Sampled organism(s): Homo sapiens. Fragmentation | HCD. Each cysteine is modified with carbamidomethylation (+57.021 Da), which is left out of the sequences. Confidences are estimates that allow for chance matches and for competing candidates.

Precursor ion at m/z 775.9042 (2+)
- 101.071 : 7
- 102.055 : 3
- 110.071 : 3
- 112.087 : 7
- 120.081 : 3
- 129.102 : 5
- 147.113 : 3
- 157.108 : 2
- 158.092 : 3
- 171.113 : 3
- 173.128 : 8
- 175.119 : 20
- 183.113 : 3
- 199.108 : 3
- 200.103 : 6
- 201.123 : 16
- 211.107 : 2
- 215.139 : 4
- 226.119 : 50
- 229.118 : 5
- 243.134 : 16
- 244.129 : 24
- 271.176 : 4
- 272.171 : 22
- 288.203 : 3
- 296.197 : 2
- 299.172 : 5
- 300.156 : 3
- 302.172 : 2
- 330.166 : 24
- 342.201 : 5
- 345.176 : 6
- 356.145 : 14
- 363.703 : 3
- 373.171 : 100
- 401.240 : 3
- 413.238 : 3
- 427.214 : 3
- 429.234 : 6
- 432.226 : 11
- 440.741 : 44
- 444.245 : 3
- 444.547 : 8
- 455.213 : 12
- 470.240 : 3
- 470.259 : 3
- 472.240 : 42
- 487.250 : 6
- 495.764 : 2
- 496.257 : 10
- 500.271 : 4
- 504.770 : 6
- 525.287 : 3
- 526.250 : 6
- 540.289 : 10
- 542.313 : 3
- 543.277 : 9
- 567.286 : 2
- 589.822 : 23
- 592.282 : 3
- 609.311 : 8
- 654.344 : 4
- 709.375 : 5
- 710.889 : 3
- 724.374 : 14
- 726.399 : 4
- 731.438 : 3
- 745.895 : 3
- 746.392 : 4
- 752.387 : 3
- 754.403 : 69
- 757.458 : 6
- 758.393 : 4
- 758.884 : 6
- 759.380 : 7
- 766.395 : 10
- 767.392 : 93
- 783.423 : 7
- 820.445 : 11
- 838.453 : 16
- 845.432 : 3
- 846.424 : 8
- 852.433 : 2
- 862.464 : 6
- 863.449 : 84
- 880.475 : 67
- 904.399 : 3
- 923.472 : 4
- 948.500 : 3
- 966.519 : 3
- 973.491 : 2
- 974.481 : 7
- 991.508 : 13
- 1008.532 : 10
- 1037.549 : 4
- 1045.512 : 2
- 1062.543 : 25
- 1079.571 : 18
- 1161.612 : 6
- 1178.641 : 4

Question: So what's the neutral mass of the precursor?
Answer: 1549.794 Da, calculated as (m/z − 1.00728) × 2.

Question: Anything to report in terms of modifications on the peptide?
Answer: Yes, it bears carbamylation on the N-terminus.

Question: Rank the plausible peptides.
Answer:
#1 (+43.01)-SLEVAQPGPSNRPR 99%

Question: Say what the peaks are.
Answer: y1 = 175.12, y2 = 272.17, y4 = 542.31, y6 = 726.40, y7 = 783.42, y8 = 880.48, y8(2+) = 440.74, y9 = 1008.53, y9(2+) = 504.77, y10 = 1079.57, y10(2+) = 540.29, y11 = 1178.64, y11(2+) = 589.82, y12(2+) = 654.34, y13(2+) = 710.89, b2 = 244.13, b3 = 373.17, b4 = 472.24, b5 = 543.28, y1-H2O = 157.11, y1-NH3 = 158.09, y4-NH3 = 525.29, y6-NH3 = 709.38, y7-NH3 = 766.40, y8-H2O = 862.46, y8-NH3 = 863.45, y8-NH3(2+) = 432.23, y9-NH3 = 991.51, y9-H2O(2+) = 495.76, y9-NH3(2+) = 496.26, y10-NH3 = 1062.54, y11-NH3 = 1161.61, b2-H2O = 226.12, a3 = 345.18, a4 = 444.25, precursor-NH3(2+) = 767.39, int. VA = 171.11, int. AQ = 200.10, int. EV-CO = 201.12, int. EV-H2O = 211.11, int. LE-CO = 215.14, int. EV = 229.12, int. LE = 243.13, int. VAQ = 299.17, int. EVA = 300.16, int. LEV = 342.20, int. LEVA = 413.24, int. PGPSNR = 609.31, Imm-Q = 101.07, Imm-E = 102.06, Imm-R-NH3 = 112.09

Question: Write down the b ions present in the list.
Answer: b2, b3, b4 and b5.